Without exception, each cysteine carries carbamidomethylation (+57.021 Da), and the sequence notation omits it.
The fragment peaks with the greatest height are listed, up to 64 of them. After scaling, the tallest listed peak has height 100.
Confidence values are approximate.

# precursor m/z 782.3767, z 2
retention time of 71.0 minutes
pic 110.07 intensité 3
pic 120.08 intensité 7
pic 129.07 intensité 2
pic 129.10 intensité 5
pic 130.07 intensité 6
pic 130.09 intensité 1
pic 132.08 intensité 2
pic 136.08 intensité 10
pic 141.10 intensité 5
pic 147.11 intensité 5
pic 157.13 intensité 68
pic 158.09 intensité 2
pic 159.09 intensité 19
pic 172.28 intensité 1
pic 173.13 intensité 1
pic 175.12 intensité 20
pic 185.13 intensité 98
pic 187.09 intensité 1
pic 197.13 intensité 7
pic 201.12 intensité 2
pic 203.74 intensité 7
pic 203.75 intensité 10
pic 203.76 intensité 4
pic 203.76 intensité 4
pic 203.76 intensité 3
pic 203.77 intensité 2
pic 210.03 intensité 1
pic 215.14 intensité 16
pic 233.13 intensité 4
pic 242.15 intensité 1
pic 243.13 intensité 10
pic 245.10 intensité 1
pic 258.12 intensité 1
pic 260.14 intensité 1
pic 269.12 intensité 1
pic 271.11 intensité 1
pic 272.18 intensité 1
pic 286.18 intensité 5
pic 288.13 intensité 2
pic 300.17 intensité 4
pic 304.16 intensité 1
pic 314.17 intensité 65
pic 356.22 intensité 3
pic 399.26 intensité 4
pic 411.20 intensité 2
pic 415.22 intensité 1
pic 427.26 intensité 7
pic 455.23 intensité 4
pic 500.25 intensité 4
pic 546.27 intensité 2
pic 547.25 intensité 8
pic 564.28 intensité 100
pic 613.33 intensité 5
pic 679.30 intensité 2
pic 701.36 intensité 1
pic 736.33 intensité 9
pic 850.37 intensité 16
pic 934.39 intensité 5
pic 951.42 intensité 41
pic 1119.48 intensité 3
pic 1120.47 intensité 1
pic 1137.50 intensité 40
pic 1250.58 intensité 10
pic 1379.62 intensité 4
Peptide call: ALEIWTNGDPYER
Estimated confidence: secure
Calculated mass: 1562.7365 Da | Matched intensity: 85%
Labelled peaks: 564.28 (y4), 185.13 (b2), 157.13 (a2), 314.17 (b3), 951.42 (y8), 1137.50 (y9), 175.12 (y1), 159.09 (W immonium), 850.37 (y7), 215.14 (internal-LE-CO), 1250.58 (y10), 136.08 (Y immonium), 243.13 (internal-LE), 736.33 (y6), 547.25 (y4-NH3), 427.26 (b4), 286.18 (a3), 613.33 (b5), 934.39 (y8-NH3), 1379.62 (y11), 399.26 (a4), 300.17 (internal-IW), 356.22 (internal-LEI), 1119.48 (y9-H2O), 679.30 (y5), 158.09 (y1-NH3), 546.27 (y4-H2O), 288.13 (internal-WT), 1120.47 (y9-NH3), 260.14 (internal-WT-CO), 304.16 (y2), 272.18 (internal-IW-CO)

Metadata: Proteolysis: trypsin. What were the spectra measured on? Q Exactive.